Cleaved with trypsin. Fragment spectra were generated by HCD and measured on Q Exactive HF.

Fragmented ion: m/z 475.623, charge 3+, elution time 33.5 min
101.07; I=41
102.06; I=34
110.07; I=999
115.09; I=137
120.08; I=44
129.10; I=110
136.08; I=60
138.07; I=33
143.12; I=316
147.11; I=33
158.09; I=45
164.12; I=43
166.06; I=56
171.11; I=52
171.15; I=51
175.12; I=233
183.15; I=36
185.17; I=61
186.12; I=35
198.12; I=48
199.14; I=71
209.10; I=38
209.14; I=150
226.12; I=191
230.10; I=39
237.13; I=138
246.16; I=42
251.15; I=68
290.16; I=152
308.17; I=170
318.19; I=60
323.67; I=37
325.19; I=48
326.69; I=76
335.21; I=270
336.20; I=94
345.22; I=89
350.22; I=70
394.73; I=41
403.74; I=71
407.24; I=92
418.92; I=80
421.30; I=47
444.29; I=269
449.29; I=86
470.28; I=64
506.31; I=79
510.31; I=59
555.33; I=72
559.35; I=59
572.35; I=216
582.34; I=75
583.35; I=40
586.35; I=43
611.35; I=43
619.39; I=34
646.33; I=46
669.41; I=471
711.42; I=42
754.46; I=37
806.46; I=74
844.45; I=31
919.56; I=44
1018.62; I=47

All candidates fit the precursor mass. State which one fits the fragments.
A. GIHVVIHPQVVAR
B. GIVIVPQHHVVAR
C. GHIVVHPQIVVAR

A, sequence GIHVVIHPQVVAR. Matched b and y ion counts: 16 for A, 5 for B and 10 for C.

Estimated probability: 99%
Ions assigned: 101.07 [immonium Q], 110.07 [immonium H], 143.12 [a2], 158.09 [y1-NH3], 171.11 [b2], 171.15 [internal VV-CO], 175.12 [y1], 198.12 [internal PQ-CO], 199.14 [internal VV], 209.14 [internal HV-CO], 226.12 [internal PQ], 237.13 [internal HV], 246.16 [y2], 251.15 [internal IH], 290.16 [b3-H2O], 308.17 [b3], 325.19 [internal PQV], 326.69 [y6-NH3²⁺], 335.21 [y6²⁺], 336.20 [internal HVV], 345.22 [y3], 350.22 [internal IHV], 403.74 [y7²⁺], 407.24 [b4], 418.92 [y11³⁺], 444.29 [y4], 449.29 [internal IHVV], 506.31 [b5], 555.33 [y5-NH3], 559.35 [y10²⁺], 572.35 [y5], 619.39 [b6], 669.41 [y6], 806.46 [y7], 1018.62 [y9]